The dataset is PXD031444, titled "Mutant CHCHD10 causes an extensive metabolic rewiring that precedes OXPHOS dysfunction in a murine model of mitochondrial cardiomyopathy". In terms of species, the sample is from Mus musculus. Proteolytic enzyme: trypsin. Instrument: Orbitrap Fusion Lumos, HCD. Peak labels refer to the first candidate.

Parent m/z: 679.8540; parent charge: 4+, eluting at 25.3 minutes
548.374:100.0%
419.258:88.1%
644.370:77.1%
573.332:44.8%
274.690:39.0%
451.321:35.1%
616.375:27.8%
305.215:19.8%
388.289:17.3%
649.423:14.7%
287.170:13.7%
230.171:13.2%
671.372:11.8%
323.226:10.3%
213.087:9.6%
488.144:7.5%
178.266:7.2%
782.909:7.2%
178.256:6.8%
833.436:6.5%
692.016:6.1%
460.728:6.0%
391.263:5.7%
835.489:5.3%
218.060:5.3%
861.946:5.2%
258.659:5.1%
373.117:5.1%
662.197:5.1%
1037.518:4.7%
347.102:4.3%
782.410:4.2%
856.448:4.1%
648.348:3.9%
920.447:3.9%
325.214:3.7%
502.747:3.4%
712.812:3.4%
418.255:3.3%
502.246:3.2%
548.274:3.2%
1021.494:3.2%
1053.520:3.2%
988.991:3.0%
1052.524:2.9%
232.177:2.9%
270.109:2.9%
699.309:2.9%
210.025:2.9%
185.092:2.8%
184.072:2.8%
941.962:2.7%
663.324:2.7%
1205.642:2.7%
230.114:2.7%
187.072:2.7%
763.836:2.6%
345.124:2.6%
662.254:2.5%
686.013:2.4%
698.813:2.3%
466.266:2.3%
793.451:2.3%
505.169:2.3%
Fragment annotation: y1 at 451.321 | y2 at 548.374 | y2 2+ at 274.690 | y3 at 649.423 | y3 2+ at 325.214 | y5 at 835.489 | y9 2+ at 793.451 | b1 at 419.258 | b3 at 573.332 | b4 at 644.370 | b6 at 856.448 | b9 2+ at 782.410 | a1 at 391.263 | a4 at 616.375 | internal PN(deam)-CO at 185.092 | internal GE at 187.072 | internal PN(deam) at 213.087 | internal GC(cam) at 218.060 | internal C(cam)GE at 347.102 | internal PN(deam)C(cam) at 373.117 | internal PN(deam)C(cam)D at 488.144 | internal PN(deam)C(cam)DK(tmtpro) at 920.447 | internal PN(deam)C(cam)DK(tmtpro)T at 1021.494 | intact tag at 305.215 | b9 2+ isotope at 782.909
Assignment: (tmtpro)-NPGAPN(deam)C(cam)DK(tmtpro)TGC(cam)GETPK(tmtpro)
Probability correct: 0.95
Theoretical neutral mass: 2715.3778 Da | Cleavages seen: 10 of 16 | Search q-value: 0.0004 | Source protein: Sarcalumenin (Srl, Q7TQ48) | Protein's organism: Mus musculus | Residues the ladder does not order: P2-G3, P5-N6, C7-D8, T10-C12, G13-E14